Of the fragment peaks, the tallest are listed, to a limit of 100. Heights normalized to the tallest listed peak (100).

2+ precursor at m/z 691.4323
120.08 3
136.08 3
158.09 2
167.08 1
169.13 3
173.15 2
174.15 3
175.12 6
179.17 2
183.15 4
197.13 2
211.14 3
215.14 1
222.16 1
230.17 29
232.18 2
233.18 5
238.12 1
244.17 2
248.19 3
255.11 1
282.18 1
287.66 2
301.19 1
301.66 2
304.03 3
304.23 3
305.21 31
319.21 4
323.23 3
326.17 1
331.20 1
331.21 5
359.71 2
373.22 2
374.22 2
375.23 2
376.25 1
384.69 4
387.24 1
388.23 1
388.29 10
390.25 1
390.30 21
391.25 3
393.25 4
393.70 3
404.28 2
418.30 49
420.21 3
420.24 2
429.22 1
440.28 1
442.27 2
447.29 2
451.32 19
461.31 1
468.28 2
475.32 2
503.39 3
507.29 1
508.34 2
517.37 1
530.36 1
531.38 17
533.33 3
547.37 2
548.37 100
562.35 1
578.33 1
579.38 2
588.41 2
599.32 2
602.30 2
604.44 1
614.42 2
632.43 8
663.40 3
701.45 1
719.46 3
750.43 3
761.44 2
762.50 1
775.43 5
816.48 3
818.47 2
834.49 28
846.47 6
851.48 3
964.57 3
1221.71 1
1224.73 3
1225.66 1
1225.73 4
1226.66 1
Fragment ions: 451.32 -> y1+; 548.37 -> y2+; 663.40 -> y3+; 750.43 -> y4+; 851.48 -> y5+; 964.57 -> y6+; 418.30 -> b1+; 531.38 -> b2+; 632.43 -> b3+; 719.46 -> b4+; 834.49 -> b5+; 530.36 -> y2-H2O+; 614.42 -> b3-H2O+; 701.45 -> b4-H2O+; 816.48 -> b5-H2O+; 390.30 -> a1+; 503.39 -> a2+; 604.44 -> a3+; 197.13 -> internal-LT-H2O; 215.14 -> internal-LT; 305.21 -> whole tag
Best match: (tmtpro)-LLTSDPK(tmtpro) [99%]
PTMs: a TMTpro tag on the N-terminus and a TMTpro tag on K7
Chemical formula: C50[13C]14H110N10[15N]4O18
Monoisotopic mass: 1380.8474 Da
Error: +1.9 ppm
Intensity explained: 60%
Bond coverage: 6 of 6
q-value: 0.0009
Measured neutral mass: 1380.850 Da
Stretches of unproven order: none

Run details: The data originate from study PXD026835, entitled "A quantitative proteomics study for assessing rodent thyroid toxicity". The sample is from Rattus norvegicus. Sample conditions: strain: Wistar (RjHan:WI), male; material: liver; fraction: 1. Protease: trypsin. Instrument: Q Exactive HF; fragmentation: HCD.